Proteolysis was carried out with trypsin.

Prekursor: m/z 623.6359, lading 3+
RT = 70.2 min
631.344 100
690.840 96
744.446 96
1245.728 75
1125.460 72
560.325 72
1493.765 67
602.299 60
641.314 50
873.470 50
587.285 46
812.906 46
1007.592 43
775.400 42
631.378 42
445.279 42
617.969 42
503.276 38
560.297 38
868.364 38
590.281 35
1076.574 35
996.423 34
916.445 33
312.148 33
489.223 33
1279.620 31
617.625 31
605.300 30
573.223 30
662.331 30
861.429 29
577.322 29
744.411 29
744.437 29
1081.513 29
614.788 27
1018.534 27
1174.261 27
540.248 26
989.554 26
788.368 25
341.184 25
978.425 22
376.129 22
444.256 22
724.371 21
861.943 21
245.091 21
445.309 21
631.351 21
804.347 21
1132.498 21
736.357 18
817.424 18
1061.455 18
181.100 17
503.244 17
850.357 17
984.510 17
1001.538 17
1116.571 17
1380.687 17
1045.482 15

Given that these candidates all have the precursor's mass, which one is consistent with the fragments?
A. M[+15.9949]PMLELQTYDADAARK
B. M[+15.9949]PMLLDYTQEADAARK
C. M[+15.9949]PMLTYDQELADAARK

M[+15.9949]PMLTYDQELADAARK, choice C. b and y ions matched: 10 for A, 11 for B and 18 for C.

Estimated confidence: confident, 99%
Annotation: y_5 = 560.325 | y_6 = 631.351 | y_7 = 744.437 | y_8 = 873.470 | y_9 = 1001.538 | y_10 = 1116.571 | y_11 = 1279.620 | y_12 = 1380.687 | y_12++ = 690.840 | y_13 = 1493.765 | y_14++ = 812.906 | y_15++ = 861.429 | b_2 = 245.091 | b_3 = 376.129 | b_4 = 489.223 | b_7 = 868.364 | b_8 = 996.423 | b_9 = 1125.460 | y_9-NH3 = 984.510 | b_7-H2O = 850.357 | b_8-H2O = 978.425 | b_9-CH4SO = 1061.455 | precursor-CH4SO+++ = 602.299 | precursor-H2O+++ = 617.625 | precursor-NH3+++ = 617.969